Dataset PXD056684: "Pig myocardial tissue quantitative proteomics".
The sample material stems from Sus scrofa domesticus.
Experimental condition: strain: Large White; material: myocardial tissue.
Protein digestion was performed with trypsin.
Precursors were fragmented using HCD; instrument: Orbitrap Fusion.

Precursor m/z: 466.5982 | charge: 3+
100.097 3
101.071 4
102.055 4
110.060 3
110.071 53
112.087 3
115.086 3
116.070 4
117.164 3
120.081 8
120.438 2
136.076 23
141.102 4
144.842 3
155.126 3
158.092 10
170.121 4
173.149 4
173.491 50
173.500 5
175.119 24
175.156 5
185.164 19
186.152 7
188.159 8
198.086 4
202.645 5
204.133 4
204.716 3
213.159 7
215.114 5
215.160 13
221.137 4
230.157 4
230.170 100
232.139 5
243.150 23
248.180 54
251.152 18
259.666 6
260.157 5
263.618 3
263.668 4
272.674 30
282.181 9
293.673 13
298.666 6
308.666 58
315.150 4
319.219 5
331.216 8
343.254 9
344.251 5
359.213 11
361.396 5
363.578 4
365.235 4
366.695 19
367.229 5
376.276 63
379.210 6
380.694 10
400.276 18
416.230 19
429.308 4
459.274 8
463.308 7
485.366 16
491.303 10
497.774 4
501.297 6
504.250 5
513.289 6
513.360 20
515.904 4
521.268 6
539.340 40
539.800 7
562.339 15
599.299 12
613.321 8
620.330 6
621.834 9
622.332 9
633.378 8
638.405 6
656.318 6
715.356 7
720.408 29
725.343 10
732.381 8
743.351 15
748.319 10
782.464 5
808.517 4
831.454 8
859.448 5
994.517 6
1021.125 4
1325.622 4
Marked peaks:
376.276	y(1)
539.340	y(2)
638.405	y(3)
782.464	y(5)
501.297	b(2)
251.152	b(2)^2+
308.666	b(3)^2+
380.694	b(5)^2+
859.448	b(6)
994.517	y(7)-H2O
599.299	b(3)-NH3
656.318	b(4)-NH3
743.351	b(5)-NH3
831.454	a(6)
112.087	imm. R-NH3
136.076	imm. Y
230.170	cleaved tag
Match: (tmt)-RDDGSVYK(tmt) (very likely)
Modifications: a TMT 6/10/11-plex tag on the N-terminus and a TMT 6/10/11-plex tag on K8; Elemental formula: C55[13C]8H102N14[15N]2O19; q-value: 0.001; Protein: Protein-glutamine gamma-glutamyltransferase 2 (TGM2, A0A0B8RZZ6); Neutral mass: 1396.773 Da; Order not shown by the fragments: R1-D2, G4-S5